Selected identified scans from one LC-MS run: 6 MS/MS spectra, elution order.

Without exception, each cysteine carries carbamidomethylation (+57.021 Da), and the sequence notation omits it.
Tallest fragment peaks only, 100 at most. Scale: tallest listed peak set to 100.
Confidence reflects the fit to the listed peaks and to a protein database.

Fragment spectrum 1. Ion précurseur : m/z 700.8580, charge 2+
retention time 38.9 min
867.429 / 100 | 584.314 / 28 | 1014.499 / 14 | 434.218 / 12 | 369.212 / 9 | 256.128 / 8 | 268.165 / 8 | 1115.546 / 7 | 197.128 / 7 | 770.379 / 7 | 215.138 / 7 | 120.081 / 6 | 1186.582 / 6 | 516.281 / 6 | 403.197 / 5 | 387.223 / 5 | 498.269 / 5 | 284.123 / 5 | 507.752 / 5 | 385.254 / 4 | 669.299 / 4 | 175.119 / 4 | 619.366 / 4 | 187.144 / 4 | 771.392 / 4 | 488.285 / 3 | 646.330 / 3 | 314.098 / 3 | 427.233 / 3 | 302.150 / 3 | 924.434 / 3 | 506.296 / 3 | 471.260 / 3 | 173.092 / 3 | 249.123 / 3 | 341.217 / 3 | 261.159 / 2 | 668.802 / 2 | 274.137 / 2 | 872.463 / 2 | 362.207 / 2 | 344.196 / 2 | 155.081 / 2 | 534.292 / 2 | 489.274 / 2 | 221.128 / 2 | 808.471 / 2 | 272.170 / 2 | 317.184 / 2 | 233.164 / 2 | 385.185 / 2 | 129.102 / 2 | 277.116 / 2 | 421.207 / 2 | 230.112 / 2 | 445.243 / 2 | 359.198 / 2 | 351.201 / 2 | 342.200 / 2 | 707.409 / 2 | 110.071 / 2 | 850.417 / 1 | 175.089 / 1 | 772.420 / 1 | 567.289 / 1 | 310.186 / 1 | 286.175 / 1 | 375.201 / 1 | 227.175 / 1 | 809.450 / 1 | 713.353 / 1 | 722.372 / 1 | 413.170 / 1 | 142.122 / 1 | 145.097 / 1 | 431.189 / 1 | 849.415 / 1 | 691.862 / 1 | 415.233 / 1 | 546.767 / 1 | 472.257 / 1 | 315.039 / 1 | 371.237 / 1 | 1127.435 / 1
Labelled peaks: 867.43 = y9, 584.31 = y6, 1014.50 = y10, 434.22 = y9(2+), 369.21 = b4-H2O, 256.13 = internal ASP, 268.17 = b3-H2O, 1115.55 = y11, 197.13 = b2-H2O, 770.38 = y8, 215.14 = b2, 120.08 = F immonium, 1186.58 = y12, 516.28 = b5-H2O, 403.20 = internal TFPG, 387.22 = b4, 284.12 = internal PGE, 507.75 = y10(2+), 175.12 = y1, 187.14 = a2, 302.15 = internal FPG, 506.30 = a5, 173.09 = internal TA, 249.12 = internal TF, 274.14 = internal TAT, 155.08 = internal PG, 534.29 = b5, 221.13 = internal TF-CO, 272.17 = y2, 421.21 = internal TATF, 567.29 = y6-NH3, 286.18 = b3, 713.35 = y7, 145.10 = internal TA-CO, 431.19 = internal FPGE, 849.42 = y9-H2O, 691.86 = precursor-H2O(2+)
Best match: LTATFPGEPGASPR [0.99]
Matched intensity: 75% | Bonds covered: 9 of 13 | Measured neutral mass: 1399.701 Da | Order not shown by the fragments: L1-T2, P9-S12

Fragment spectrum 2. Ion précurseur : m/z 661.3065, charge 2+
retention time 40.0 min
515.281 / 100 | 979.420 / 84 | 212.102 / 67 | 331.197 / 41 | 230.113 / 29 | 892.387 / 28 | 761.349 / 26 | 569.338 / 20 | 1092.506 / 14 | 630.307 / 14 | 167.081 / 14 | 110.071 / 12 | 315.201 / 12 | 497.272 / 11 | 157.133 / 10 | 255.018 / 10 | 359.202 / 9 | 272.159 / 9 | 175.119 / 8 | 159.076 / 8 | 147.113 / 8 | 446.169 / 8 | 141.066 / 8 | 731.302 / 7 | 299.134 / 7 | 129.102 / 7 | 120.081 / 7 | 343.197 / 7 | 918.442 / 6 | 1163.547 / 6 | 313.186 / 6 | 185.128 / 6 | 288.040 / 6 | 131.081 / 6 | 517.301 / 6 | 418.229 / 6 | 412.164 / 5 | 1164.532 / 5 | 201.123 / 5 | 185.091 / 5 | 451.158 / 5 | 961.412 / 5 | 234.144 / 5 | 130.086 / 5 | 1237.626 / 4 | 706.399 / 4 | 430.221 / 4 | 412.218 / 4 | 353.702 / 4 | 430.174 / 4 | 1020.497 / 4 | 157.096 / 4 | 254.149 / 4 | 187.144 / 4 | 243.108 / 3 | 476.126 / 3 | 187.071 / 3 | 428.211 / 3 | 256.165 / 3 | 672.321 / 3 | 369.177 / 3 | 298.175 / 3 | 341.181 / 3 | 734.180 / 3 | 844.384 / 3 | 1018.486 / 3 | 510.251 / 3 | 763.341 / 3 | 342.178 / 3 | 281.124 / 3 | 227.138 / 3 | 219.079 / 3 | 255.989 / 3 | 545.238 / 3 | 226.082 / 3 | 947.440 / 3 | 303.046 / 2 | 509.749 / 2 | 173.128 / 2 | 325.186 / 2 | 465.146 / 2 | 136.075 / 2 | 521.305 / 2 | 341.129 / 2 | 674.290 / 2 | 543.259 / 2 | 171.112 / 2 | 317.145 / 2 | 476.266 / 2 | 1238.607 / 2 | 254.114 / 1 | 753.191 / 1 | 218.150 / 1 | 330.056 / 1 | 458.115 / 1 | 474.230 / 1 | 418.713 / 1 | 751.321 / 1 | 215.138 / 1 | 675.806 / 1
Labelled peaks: 515.28 = y5, 979.42 = y9, 212.10 = b3-H2O, 331.20 = y3, 230.11 = b3, 892.39 = y8, 761.35 = y7, 1092.51 = y10, 630.31 = y6, 167.08 = internal PS-H2O, 315.20 = a4, 497.27 = y5-H2O, 157.13 = internal AL-CO, 272.16 = internal SAL, 159.08 = b2, 147.11 = y1, 141.07 = b2-H2O, 129.10 = y1-H2O, 343.20 = b4, 1163.55 = y11, 313.19 = y3-H2O, 185.13 = internal AL, 131.08 = a2, 418.23 = y4, 201.12 = internal LS, 185.09 = internal PS, 961.41 = y9-H2O, 234.14 = y2, 130.09 = y1-NH3, 412.22 = b5-H2O, 157.10 = internal PS-CO, 254.15 = internal SAL-H2O, 369.18 = internal PSPS, 219.08 = internal SM, 173.13 = internal LS-CO, 325.19 = b4-H2O, 465.15 = internal SMMD, 543.26 = b6-H2O
Best match: ASALSMMDPSPSK [0.99]
Matched intensity: 70% | Bonds covered: 11 of 12 | Measured neutral mass: 1320.598 Da | Order not shown by the fragments: A1-S2

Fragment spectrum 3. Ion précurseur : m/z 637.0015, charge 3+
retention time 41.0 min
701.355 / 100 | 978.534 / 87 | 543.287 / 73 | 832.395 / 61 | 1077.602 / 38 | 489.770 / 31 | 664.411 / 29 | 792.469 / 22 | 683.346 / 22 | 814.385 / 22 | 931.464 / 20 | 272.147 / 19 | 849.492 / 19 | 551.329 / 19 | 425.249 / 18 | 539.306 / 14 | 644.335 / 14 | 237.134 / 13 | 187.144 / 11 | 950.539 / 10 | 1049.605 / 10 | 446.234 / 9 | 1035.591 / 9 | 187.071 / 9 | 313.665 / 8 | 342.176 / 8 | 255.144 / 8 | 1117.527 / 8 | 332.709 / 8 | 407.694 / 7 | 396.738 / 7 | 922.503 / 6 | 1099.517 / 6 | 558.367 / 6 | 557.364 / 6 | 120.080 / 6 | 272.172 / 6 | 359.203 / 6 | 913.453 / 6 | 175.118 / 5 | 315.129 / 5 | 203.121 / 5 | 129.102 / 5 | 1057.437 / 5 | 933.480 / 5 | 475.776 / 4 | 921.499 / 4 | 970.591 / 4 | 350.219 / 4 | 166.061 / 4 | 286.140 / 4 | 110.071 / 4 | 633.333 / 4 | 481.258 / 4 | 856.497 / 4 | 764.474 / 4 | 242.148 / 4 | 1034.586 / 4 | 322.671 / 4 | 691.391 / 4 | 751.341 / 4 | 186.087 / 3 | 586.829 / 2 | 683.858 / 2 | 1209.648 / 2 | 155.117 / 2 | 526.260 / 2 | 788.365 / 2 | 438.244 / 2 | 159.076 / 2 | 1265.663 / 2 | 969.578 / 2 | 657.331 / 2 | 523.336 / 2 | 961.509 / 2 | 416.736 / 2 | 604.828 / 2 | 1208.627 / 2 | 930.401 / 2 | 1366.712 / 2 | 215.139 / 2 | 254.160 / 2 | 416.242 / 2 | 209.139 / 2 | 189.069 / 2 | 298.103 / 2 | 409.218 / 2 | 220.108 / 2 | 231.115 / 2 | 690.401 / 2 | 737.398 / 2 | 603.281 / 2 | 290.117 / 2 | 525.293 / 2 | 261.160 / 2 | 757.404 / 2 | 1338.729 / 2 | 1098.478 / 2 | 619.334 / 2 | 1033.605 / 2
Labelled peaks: 701.36 = y7, 978.53 = b9, 543.29 = y5, 832.40 = y8, 1077.60 = b10, 489.77 = b9(2+), 664.41 = b6, 792.47 = b7, 683.35 = y7-H2O, 814.39 = y8-H2O, 931.46 = y9, 272.15 = y5(2+), 849.49 = b8, 551.33 = b5, 425.25 = b8(2+), 539.31 = b10(2+), 644.34 = y6, 237.13 = b2-NH3, 950.54 = a9, 1049.61 = a10, 446.23 = y4, 187.07 = internal GE, 313.67 = y6-H2O(2+), 342.18 = y3-NH3, 255.14 = y2-NH3, 1117.53 = y11, 332.71 = b6(2+), 407.69 = y8-H2O(2+), 396.74 = b7(2+), 1099.52 = y11-H2O, 272.17 = y2, 359.20 = y3, 913.45 = y9-H2O, 175.12 = y1, 315.13 = internal QGE, 203.12 = internal VM-CO, 286.14 = internal GEV, 633.33 = b12(2+), 481.26 = b9-NH3(2+), 764.47 = a7, 242.15 = internal LQ, 322.67 = y6(2+), 186.09 = internal QG, 683.86 = b13(2+), 526.26 = y5-NH3, 438.24 = b4, 159.08 = internal GT, 1265.66 = b12, 523.34 = a5, 961.51 = b9-NH3, 416.74 = b8-NH3(2+), 604.83 = b11(2+), 1366.71 = b13, 254.16 = b2, 416.24 = b8-H2O(2+), 189.07 = internal MG, 231.12 = internal VM, 290.12 = internal MGT
Best match: RPPSLLQGEVMGTPSSPR [0.99]
Matched intensity: 85% | Bonds covered: 15 of 17 | Measured neutral mass: 1907.983 Da | Order not shown by the fragments: R1-P2, P3-S4

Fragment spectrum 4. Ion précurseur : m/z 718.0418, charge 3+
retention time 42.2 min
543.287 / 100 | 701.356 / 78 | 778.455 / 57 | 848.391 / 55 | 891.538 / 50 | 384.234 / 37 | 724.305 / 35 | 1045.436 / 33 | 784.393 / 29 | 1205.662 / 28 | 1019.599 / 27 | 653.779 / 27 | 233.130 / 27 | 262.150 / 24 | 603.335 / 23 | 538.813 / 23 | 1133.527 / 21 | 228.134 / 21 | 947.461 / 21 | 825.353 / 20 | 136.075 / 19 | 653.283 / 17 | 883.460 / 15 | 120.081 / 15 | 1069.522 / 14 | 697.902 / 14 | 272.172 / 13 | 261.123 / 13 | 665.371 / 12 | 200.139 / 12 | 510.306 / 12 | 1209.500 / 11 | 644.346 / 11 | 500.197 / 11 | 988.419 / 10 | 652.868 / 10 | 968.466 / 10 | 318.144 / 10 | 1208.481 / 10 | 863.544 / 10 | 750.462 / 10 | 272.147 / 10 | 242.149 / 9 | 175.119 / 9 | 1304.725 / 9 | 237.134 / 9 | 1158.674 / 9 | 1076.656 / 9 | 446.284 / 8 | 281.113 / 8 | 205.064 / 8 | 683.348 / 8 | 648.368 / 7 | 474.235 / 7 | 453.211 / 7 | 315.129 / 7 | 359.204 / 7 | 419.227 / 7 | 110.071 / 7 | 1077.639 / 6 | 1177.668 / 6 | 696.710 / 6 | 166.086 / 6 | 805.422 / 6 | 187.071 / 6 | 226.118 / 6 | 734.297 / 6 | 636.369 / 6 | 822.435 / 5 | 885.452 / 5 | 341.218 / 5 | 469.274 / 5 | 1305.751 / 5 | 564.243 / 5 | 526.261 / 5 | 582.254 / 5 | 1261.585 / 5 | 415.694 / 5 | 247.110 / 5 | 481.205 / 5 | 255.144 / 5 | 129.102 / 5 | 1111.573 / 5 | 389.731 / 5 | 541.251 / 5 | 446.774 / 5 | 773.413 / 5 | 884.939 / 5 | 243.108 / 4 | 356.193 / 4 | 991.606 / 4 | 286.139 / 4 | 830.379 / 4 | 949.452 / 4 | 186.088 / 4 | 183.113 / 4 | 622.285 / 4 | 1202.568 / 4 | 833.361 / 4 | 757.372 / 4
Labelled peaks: 543.29 = y5, 701.36 = y7, 778.46 = b7, 848.39 = y8, 891.54 = b8, 384.23 = b3, 784.39 = y8-CH4SO, 1205.66 = b11, 1019.60 = b9, 603.34 = b11(2+), 538.81 = b10(2+), 1133.53 = y11, 228.13 = b2, 947.46 = y9, 883.46 = y9-CH4SO, 1069.52 = y11-CH4SO, 272.17 = y2, 665.37 = b6, 200.14 = a2, 510.31 = b9(2+), 652.87 = b12(2+), 863.54 = a8, 750.46 = a7, 272.15 = y5(2+), 242.15 = internal LQ, 175.12 = y1, 1304.73 = b12, 205.06 = internal M(+15.99)G, 683.35 = y7-H2O, 474.24 = y9(2+), 315.13 = internal QGE, 359.20 = y3, 1177.67 = a11, 696.71 = precursor-CH4SO(3+), 805.42 = b15(2+), 187.07 = internal GE, 636.37 = internal PPSLLQ, 526.26 = y5-NH3, 1261.59 = y12, 415.69 = y8-H2O(2+), 247.11 = internal VM(+15.99), 255.14 = y2-NH3, 389.73 = b7(2+), 884.94 = y17(2+), 991.61 = a9, 286.14 = internal GEV, 830.38 = y8-H2O, 186.09 = internal QG, 622.29 = y12-H2O(2+)
Best match: NLRPPSLLQGEVM(+15.99)GTPSSPR [0.99]
Matched intensity: 62% | Bonds covered: 14 of 19 | Measured neutral mass: 2151.104 Da | Order not shown by the fragments: N1-L2, P4-S6, G14-T15, P16-S17

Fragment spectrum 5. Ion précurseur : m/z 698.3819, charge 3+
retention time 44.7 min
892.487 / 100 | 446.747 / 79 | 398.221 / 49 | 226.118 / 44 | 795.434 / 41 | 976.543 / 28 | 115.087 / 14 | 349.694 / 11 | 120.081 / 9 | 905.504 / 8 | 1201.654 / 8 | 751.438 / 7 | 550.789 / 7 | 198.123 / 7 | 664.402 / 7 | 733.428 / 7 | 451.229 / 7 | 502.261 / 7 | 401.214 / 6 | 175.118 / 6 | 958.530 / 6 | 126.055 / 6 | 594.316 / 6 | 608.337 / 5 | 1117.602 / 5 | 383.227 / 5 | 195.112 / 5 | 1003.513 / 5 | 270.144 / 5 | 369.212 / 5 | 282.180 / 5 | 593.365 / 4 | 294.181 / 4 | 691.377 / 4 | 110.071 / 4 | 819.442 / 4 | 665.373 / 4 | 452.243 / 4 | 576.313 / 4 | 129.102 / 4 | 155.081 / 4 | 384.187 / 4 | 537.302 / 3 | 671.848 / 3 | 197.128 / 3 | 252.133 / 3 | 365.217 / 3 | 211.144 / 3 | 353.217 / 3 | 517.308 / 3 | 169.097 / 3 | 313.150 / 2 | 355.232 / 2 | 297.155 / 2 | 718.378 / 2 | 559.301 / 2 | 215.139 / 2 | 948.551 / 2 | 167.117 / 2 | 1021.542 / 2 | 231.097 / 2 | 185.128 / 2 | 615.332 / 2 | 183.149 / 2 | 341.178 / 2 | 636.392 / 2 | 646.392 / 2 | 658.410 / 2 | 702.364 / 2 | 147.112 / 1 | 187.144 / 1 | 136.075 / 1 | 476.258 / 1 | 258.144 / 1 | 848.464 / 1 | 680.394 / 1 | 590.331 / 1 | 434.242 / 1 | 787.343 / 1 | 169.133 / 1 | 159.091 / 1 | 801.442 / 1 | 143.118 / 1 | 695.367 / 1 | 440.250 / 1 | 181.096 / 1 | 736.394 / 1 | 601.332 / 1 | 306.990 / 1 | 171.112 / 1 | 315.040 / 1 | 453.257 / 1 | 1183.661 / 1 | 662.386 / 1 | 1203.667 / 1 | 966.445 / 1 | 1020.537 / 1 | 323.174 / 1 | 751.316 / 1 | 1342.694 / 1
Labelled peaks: 892.49 = y8, 446.75 = y8(2+), 398.22 = y7(2+), 226.12 = internal PQ, 795.43 = y7, 976.54 = b11, 349.69 = y6(2+), 905.50 = b10, 1201.65 = b13, 751.44 = b8, 550.79 = y10-NH3(2+), 198.12 = internal PQ-CO, 664.40 = b7, 733.43 = b8-H2O, 451.23 = internal PGAPQ, 502.26 = y4, 401.21 = y3, 175.12 = y1, 958.53 = b11-H2O, 1117.60 = y10, 383.23 = b4, 195.11 = internal PP, 1003.51 = y9-NH3, 270.14 = b3, 369.21 = internal PLAS, 282.18 = internal PLA, 593.37 = b6, 294.18 = internal PPV, 155.08 = internal PG, 384.19 = y3-NH3, 197.13 = internal PV, 252.13 = b3-H2O, 365.22 = b4-H2O, 211.14 = internal LP, 169.10 = b2, 313.15 = internal ASPG, 355.23 = a4, 297.16 = internal APQ, 559.30 = y10(2+), 215.14 = internal TL, 948.55 = a11, 167.12 = internal PP-CO, 185.13 = internal LA, 183.15 = internal LP-CO, 341.18 = y6-NH3(2+), 646.39 = b7-H2O, 187.14 = internal TL-CO, 169.13 = internal PV-CO, 601.33 = y5, 1020.54 = y9, 1342.69 = y13
Best match: APTLPLASPGAPQPPPVTPER [0.99]
Matched intensity: 81% | Bonds covered: 16 of 20 | Measured neutral mass: 2092.124 Da | Order not shown by the fragments: A1-P2, P5-L6, P9-G10, P19-E20

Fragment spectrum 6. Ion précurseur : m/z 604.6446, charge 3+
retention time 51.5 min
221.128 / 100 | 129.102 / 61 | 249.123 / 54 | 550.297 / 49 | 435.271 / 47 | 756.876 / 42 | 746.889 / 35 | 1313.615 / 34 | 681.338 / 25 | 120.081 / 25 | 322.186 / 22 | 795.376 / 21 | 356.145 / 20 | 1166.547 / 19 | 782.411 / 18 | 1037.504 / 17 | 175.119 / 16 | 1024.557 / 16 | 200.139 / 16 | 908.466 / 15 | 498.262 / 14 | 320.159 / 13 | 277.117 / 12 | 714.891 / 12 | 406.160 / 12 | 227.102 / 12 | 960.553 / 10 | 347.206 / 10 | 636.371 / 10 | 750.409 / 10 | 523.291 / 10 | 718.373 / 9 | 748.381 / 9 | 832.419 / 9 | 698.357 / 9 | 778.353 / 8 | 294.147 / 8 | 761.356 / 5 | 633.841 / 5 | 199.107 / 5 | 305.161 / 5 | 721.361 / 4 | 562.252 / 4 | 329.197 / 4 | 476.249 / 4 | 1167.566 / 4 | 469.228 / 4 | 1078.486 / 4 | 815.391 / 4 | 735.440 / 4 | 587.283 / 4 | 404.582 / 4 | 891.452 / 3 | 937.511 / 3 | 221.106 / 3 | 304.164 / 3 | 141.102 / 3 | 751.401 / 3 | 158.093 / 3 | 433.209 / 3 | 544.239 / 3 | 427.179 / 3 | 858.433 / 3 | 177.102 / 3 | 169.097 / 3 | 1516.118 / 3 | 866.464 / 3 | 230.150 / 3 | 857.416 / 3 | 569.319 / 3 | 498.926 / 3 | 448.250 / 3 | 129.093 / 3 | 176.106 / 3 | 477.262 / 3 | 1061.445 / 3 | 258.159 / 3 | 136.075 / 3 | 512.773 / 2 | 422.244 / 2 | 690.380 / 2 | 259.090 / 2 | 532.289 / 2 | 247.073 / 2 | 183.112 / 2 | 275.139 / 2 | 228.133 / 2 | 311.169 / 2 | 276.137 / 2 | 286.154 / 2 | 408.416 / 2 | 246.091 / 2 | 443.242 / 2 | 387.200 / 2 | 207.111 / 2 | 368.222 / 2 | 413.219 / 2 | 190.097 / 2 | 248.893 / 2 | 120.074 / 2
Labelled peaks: 550.30 = y4, 435.27 = y3, 756.88 = y12(2+), 1313.62 = y10, 681.34 = y5, 120.08 = F immonium, 322.19 = y2, 795.38 = y6, 1166.55 = y9, 1037.50 = y8, 175.12 = y1, 908.47 = y7, 406.16 = internal FEE, 347.21 = internal AKF, 778.35 = y6-NH3, 305.16 = y2-NH3, 721.36 = y11(2+), 476.25 = internal AKFE, 158.09 = y1-NH3, 177.10 = b3-H2O(2+), 532.29 = y4-H2O
Best match: (+42.01)-TRAKFEELNMDLFR [0.90]
Matched intensity: 38% | Bonds covered: 12 of 13 | Measured neutral mass: 1810.912 Da | Order not shown by the fragments: T1-R2
Another precursor seems to contribute: TFAPEEISAMVLTKM(+15.99)K, charge 3, m/z 604.65; its peaks: 249.12 = b2, 294.15 = y2, 320.16 = b3, 422.24 = y3, 523.29 = y4, 636.37 = y5, 735.44 = y6, 1024.56 = y9

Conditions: This sample is of Homo sapiens origin. The data were collected using HCD fragmentation.